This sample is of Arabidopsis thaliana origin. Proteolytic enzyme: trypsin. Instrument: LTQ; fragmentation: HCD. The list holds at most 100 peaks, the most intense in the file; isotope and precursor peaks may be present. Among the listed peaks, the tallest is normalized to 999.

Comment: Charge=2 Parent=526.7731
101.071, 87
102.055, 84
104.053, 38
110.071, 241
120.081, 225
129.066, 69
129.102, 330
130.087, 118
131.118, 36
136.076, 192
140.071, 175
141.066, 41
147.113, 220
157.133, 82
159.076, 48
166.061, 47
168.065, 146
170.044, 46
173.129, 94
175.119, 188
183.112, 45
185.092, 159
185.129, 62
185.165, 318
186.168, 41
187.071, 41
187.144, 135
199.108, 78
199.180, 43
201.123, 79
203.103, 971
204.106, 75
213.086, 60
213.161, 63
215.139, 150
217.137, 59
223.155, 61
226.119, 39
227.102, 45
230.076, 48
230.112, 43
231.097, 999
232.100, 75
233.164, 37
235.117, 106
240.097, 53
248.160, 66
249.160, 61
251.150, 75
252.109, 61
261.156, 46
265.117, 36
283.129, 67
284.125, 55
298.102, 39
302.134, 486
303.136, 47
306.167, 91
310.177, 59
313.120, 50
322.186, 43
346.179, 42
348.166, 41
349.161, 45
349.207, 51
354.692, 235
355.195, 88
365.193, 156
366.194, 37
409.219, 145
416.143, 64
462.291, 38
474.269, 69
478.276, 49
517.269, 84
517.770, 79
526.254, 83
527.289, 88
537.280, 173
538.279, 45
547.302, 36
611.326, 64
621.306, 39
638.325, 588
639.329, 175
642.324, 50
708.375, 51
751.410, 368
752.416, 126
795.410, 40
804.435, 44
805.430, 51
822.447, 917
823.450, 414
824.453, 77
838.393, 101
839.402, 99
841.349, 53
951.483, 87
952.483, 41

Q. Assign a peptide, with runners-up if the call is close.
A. TEALTQSFR
Assignment confidence: almost certain, 99%

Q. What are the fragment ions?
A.
* 101.071 = imm(Q)
* 102.055 = imm(E)
* 120.081 = imm(F)
* 157.133 = int(AL-CO)
* 175.119 = y1
* 185.129 = int(AL)
* 187.144 = int(LT-CO)
* 203.103 = a2
* 204.106 = a2 M+1
* 213.086 = b2-H2O
* 215.139 = int(LT)
* 230.112 = int(TQ)
* 231.097 = b2
* 232.100 = b2 M+1
* 284.125 = b3-H2O
* 302.134 = b3
* 303.136 = b3 M+1
* 322.186 = y2
* 409.219 = y3
* 537.280 = y4
* 538.279 = y4 M+1
* 638.325 = y5
* 639.329 = y5 M+1
* 751.410 = y6
* 752.416 = y6 M+1
* 804.435 = y7-H2O
* 822.447 = y7
* 823.450 = y7 M+1
* 824.453 = y7 M+2
* 951.483 = y8
* 952.483 = y8 M+1

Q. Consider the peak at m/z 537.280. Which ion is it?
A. m/z 537.280 is labelled y4, which refers to the last 4 residues (QSFR), charge 1+.

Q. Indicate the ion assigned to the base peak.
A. The ion at m/z 231.097 is b2, corresponding to the first 2 residues (TE), charge 1+.